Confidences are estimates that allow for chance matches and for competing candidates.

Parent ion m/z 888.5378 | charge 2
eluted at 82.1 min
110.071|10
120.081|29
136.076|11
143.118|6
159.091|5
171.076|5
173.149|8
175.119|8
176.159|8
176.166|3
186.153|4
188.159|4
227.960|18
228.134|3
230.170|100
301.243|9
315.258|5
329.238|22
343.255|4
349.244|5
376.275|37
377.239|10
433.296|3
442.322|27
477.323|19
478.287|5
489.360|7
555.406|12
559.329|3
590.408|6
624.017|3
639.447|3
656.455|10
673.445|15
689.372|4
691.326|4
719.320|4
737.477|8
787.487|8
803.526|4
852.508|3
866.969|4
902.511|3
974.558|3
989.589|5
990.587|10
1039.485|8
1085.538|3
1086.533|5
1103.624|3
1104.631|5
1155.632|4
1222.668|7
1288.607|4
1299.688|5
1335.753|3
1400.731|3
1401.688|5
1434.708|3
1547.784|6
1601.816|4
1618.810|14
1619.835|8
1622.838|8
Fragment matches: 230.17: cleaved tag; 376.28: y1; 120.08: Imm-F; 442.32: b2; 329.24: b1; 477.32: y2; 673.45: y4; 555.41: b3; 656.46: b4; 301.24: a1; 787.49: y5; 989.59: b7; 803.53: b5; 1103.62: b8; 902.51: y6
Matches:
- (tmt)-VLITFADNPVTK(tmt)	almost certain
Mods: a TMT 6/10/11-plex tag on the N-terminus and a TMT 6/10/11-plex tag on K12
Molecular formula: C77[13C]8H140N16[15N]2O22
Intensity explained: 52%
Bond coverage: 10 of 11
Source protein: Probable ribosome production factor 1 (CG6712, Q9VKB4)
Species: Drosophila melanogaster

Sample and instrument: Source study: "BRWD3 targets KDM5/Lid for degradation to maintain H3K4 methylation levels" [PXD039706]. The sample was sourced from Drosophila melanogaster. Recorded for this sample: material: embryos; time: 18-24 h after egg laying; extract: anti-HA immunoprecipitation; mixed conditions: BRWD3-HA IP and Oregon-R control IP, 3 replicates each. The digest was prepared with trypsin. Acquisition details: instrument Orbitrap Fusion, fragmentation HCD.